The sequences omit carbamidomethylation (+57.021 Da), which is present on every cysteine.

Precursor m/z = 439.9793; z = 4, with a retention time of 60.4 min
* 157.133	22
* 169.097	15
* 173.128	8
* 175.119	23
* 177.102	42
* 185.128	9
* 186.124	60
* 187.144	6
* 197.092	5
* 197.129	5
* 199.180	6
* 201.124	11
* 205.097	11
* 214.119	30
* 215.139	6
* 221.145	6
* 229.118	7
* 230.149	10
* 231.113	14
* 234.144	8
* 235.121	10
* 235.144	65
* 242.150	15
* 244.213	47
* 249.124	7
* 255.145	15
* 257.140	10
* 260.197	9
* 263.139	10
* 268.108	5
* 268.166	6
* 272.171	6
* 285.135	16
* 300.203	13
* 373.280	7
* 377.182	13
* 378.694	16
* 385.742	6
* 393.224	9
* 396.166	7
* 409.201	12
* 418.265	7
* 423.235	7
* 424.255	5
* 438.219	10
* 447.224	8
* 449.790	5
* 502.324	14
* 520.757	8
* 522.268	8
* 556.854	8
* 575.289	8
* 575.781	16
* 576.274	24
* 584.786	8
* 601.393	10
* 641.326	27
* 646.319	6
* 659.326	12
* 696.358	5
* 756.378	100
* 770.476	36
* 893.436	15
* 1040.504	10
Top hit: YVNVLQFHPHEFAR 99%
PTMs: none; Share of listed intensity explained: 40%; Backbone bonds with an ion: 11 of 13; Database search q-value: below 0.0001; From protein: Ras guanine nucleotide exchange factor, putative (EHI_148500, C4LT20); Location: 223-236; Taxon: Entamoeba histolytica; Neutral mass: 1755.888 Da; Residues whose order the peaks leave open: Y1-V2, F12-A13
Explained peaks: 175.119 [y1], 393.224 [y3], 522.268 [y4], 659.326 [y5], 756.378 [y6], 378.694 [y6++], 893.436 [y7], 447.224 [y7++], 1040.504 [y8], 520.757 [y8++], 584.786 [y9++], 641.326 [y10++], 263.139 [b2], 377.182 [b3], 438.219 [y7-H2O++], 575.781 [y9-H2O++], 576.274 [y9-NH3++], 235.144 [a2]

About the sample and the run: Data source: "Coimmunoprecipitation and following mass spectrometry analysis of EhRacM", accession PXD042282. Sample source (organism): Entamoeba histolytica HM-1:IMSS. Recorded for this sample: strain: HM-1:IMSS; material: trophozoites; genotype: HA-EhRacM overexpression; treatment: DSP crosslinking; medium: BIS medium; extract: anti-HA co-immunoprecipitation eluate. The protease here was trypsin. The instrument was Orbitrap Fusion Lumos.